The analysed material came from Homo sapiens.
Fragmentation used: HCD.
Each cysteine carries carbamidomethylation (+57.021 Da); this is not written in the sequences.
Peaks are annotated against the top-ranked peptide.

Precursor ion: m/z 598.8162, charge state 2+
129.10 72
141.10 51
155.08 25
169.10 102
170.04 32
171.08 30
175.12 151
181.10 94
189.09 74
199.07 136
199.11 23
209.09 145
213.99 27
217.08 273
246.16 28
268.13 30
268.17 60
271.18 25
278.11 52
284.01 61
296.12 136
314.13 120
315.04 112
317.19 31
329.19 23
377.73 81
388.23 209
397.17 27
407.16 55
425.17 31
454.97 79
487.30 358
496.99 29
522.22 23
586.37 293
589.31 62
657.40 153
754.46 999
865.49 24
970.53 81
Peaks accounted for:
- y(1), 175.12
- y(2), 246.16
- y(3), 317.19
- y(4), 388.23
- y(5), 487.30
- y(6), 586.37
- y(7), 657.40
- y(8), 754.46
- y(8)^2, 377.73
- y(10), 970.53
- b(3), 314.13
- y(9)-H2O, 865.49
- b(2)-H2O, 209.09
- b(3)-H2O, 296.12
- b(4)-H2O, 425.17
- b(5)-H2O, 522.22
- a(2), 199.11
- int(PA-CO), 141.10
- int(PA), 169.10
- int(SE-CO), 189.09
- int(SE-H2O), 199.07
- int(SE), 217.08
- int(PAV), 268.17
Potential peptides:
#1 EPSEPAVVAAAR: firm
Error: -1.5 ppm
Explained intensity: 81%
Bonds covered: 10 of 11
Protein match: DNA-3-methyladenine glycosylase (MPG, P29372)
Location: 250-261
Species: Homo sapiens
Neutral mass: 1195.618 Da